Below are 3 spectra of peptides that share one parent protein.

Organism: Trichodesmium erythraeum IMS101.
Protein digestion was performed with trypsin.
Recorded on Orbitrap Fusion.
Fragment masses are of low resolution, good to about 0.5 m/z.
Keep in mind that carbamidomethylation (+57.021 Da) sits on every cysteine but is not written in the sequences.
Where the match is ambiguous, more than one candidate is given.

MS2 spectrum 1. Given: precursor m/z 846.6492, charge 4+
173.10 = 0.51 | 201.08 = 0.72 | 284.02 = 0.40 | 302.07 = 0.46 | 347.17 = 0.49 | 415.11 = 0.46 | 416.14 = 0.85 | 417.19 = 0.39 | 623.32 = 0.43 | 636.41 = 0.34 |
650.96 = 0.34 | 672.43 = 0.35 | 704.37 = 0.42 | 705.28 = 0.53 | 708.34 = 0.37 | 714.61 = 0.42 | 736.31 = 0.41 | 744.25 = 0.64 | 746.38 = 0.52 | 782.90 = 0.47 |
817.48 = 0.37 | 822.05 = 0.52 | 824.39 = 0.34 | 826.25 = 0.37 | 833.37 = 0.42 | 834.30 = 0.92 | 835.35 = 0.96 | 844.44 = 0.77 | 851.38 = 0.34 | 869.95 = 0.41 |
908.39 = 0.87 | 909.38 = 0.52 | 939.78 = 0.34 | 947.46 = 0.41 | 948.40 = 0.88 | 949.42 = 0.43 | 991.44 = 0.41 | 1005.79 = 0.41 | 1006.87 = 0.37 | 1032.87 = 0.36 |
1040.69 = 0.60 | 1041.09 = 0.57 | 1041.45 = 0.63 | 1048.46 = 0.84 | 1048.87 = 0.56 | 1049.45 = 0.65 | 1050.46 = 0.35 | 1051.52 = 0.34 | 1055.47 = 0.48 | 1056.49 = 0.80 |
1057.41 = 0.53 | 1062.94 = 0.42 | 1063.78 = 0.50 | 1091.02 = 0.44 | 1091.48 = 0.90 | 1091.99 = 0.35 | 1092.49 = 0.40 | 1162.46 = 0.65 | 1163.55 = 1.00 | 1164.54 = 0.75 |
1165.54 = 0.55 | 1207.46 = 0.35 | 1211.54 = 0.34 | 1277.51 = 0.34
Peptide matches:
#1 LSTAIARPETQVHTHM(ox)CYSEFGDIM(ox)ESIK [0.99]
Identified fragments: 347.17 [y3] | 623.32 [y5] | 736.31 [y6] | 851.38 [y7] | 908.39 [y8] | 1055.47 [y9] | 939.78 [y15(2+)] | 1091.02 [y28(3+)] | 201.08 [b2] | 302.07 [b3] | 1040.69 [b10] | 822.05 [b15(2+)] | 173.10 [a2] | 909.38 [y8 M+1]

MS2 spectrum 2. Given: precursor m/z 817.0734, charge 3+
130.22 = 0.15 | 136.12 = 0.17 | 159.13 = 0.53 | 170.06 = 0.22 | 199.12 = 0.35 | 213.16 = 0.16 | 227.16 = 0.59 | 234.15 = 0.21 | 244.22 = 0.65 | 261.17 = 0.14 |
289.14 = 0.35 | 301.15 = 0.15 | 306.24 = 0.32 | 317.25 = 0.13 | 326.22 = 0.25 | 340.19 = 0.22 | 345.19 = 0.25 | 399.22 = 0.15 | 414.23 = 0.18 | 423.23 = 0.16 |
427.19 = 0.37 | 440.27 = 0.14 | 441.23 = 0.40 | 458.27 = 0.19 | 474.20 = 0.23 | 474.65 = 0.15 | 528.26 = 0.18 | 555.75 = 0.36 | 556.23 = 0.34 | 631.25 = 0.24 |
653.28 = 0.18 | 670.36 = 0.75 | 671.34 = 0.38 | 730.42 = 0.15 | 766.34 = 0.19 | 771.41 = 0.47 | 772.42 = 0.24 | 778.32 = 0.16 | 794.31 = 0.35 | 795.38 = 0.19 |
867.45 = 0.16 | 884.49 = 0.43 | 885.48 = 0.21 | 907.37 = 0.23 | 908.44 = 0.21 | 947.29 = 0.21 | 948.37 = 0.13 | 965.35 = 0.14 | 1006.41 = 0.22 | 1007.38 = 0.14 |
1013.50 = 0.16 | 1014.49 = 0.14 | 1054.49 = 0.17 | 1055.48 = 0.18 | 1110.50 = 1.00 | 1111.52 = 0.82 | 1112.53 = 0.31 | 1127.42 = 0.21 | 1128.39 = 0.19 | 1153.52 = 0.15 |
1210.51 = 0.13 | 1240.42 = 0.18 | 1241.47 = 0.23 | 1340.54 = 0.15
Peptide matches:
#1 WFDTNYHYLVPEITPDITPK [0.99]
Identified fragments: 244.22 [y2] | 345.19 [y3] | 458.27 [y4] | 670.36 [y6] | 771.41 [y7] | 884.49 [y8] | 1013.50 [y9] | 1110.50 [y10] | 555.75 [y10(2+)] | 1127.42 [b8] | 1240.42 [b9] | 227.16 [y2-17] | 440.27 [y4-18] | 441.23 [y4-17] | 867.45 [y8-17] | 947.29 [b7-17] | 306.24 [a2] | 136.12 [Imm-Y] | 159.13 [Imm-W] | 671.34 [y6 M+1] | 772.42 [y7 M+1] | 885.48 [y8 M+1] | 948.37 [b7-17 M+1] | 1111.52 [y10 M+1] | 1128.39 [b8 M+1]

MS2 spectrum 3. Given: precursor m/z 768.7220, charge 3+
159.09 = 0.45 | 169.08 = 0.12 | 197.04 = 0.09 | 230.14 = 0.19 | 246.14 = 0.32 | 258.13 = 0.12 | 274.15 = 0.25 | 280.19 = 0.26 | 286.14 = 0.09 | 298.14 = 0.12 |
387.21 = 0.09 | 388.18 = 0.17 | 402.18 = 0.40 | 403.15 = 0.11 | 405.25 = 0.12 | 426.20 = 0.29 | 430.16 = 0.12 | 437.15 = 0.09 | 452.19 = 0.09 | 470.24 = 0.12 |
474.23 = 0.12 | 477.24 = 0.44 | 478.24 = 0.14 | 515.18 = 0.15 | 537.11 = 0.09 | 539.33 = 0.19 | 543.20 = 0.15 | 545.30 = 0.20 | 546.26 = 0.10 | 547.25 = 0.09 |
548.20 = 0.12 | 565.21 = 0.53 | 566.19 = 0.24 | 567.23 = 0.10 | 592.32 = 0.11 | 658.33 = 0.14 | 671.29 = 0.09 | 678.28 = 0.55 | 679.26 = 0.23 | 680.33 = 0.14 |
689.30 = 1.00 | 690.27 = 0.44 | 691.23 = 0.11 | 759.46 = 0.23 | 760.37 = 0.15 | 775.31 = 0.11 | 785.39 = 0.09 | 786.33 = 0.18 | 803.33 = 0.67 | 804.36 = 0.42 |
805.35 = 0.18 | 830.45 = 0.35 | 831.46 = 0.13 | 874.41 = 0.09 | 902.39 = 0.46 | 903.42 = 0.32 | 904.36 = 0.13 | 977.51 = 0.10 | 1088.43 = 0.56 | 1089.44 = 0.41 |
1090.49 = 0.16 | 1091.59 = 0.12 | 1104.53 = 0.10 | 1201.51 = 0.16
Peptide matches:
#1 CIQYLPVTQIWVNPDCGLK [0.99]
Identified fragments: 477.24 [y4] | 592.32 [y5] | 689.30 [y6] | 803.33 [y7] | 902.39 [y8] | 1088.43 [y9] | 1201.51 [y10] | 274.15 [b2] | 402.18 [b3] | 565.21 [b4] | 678.28 [b5] | 775.31 [b6] | 874.41 [b7] | 671.29 [y6-18] | 786.33 [y7-17] | 548.20 [b4-17] | 543.20 [b9-18(2+)] | 246.14 [a2] | 159.09 [Imm-W] | 403.15 [b3 M+1] | 478.24 [y4 M+1] | 566.19 [b4 M+1] | 679.26 [b5 M+1] | 690.27 [y6 M+1] | 804.36 [y7 M+1] | 903.42 [y8 M+1] | 1089.44 [y9 M+1]

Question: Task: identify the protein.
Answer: 5-methyltetrahydropteroyltriglutamate--homocysteine methyltransferase (metE, Q117R7).

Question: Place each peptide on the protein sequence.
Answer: WFDTNYHYLVPEITPDITPK (111-130), LSTAIARPETQVHTHMCYSEFGDIMESIK (618-646), CIQYLPVTQIWVNPDCGLK (702-720).

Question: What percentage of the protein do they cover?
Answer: 68 of 744 residues covered (9%).